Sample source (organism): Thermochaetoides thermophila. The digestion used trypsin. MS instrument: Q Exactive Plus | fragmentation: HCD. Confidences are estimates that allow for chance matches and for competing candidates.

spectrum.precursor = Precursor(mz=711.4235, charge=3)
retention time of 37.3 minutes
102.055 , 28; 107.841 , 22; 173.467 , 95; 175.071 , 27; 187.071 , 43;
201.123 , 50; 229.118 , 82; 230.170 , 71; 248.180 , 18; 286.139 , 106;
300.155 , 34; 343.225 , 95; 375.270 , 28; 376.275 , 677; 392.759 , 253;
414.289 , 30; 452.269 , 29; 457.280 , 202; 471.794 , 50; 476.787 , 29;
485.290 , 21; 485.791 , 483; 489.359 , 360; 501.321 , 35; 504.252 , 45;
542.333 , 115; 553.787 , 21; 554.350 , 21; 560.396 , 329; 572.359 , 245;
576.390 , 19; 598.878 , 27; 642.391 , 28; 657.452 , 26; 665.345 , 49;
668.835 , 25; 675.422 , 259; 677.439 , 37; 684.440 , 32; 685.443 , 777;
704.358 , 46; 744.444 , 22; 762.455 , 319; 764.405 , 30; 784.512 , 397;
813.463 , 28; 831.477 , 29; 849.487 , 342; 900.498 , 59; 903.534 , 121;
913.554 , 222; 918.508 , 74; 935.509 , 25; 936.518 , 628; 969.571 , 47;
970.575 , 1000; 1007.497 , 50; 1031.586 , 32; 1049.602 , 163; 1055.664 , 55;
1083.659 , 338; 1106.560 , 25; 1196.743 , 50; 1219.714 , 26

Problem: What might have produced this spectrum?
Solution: [TMT6plex]-ALSAIVEGLLSSSDAIK[TMT6plex]
Match confidence: secure, 99%

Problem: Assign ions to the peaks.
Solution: 376.28 (y1 +K[TMT6plex]); 489.36 (y2 +I); 560.40 (y3 +A); 675.42 (y4 +D); 762.46 (y5 +S); 849.49 (y6 +S); 936.52 (y7 +S); 1049.60 (y8 +L); 1219.71 (y10 +GL); 414.29 (b2 +[TMT6plex]-AL); 501.32 (b3 +S); 572.36 (b4 +A); 685.44 (b5 +I); 784.51 (b6 +V); 913.55 (b7 +E); 970.58 (b8 +G); 1083.66 (b9 +L); 1196.74 (b10 +L); 744.44 (y5-H2O); 831.48 (y6-H2O); 918.51 (y7-H2O); 1031.59 (y8-H2O); 554.35 (b4-H2O); 657.45 (a5); 1055.66 (a9); 175.07 (SS internal); 187.07 (EG internal); 201.12 (LS internal); 229.12 (VE internal); 286.14 (VEG internal); 300.16 (EGL internal); 102.06 (E immonium); 230.17 (cleaved tag)

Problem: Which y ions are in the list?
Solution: y1, y2, y3, y4, y5, y6, y7, y8 and y10.